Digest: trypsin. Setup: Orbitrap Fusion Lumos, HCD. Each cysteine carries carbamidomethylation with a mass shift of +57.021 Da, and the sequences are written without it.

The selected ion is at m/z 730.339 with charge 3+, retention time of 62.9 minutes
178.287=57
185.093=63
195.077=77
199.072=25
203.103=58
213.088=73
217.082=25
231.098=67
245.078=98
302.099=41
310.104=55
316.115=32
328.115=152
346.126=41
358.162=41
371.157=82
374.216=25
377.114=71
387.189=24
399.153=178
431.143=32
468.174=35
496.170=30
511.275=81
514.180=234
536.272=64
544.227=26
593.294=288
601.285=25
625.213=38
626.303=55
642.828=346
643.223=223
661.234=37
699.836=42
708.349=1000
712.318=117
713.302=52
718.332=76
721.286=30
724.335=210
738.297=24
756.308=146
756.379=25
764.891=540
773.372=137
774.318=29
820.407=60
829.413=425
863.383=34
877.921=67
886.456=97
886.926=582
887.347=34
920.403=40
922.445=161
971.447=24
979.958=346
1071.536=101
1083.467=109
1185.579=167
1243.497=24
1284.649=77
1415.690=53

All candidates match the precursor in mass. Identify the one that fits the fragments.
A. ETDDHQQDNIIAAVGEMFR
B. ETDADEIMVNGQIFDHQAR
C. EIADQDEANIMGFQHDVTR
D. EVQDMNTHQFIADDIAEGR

ETDADEIMVNGQIFDHQAR, option B. b and y ions matched in the spectrum: 4 for A, 23 for B, 0 for C and 1 for D.

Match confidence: secure
Assignments: 708.349: y12²⁺; 886.926: y15²⁺; 764.891: y13²⁺; 829.413: y14²⁺; 642.828: y11²⁺; 979.958: y17²⁺; 593.294: y10²⁺; 514.180: b5-H2O; 643.223: b6-H2O; 724.335: p-H2O³⁺; 399.153: b4-H2O; 1185.579: y10; 922.445: y16²⁺; 328.115: b3-H2O; 756.308: b7-H2O; 773.372: y6; 1071.536: y9; 245.078: internal DE; 886.456: y7; 511.275: y4; 1284.649: y11; 213.088: b2-H2O; 231.098: b2; 877.921: y15-H2O²⁺; 536.272: y9²⁺; 820.407: y14-H2O²⁺; 203.103: a2; 626.303: y5; 1415.690: y12; 699.836: y12-NH3²⁺; 358.162: internal DEI; 302.099: internal DAD; 346.126: b3; 661.234: b6; 887.347: b8-H2O; 316.115: internal ADE; 431.143: internal DADE; 774.318: b7; 756.379: y13-NH3²⁺; 217.082: internal TD; 199.072: internal TD-H2O; 374.216: y3; 971.447: y17-NH3²⁺; 387.189: y6²⁺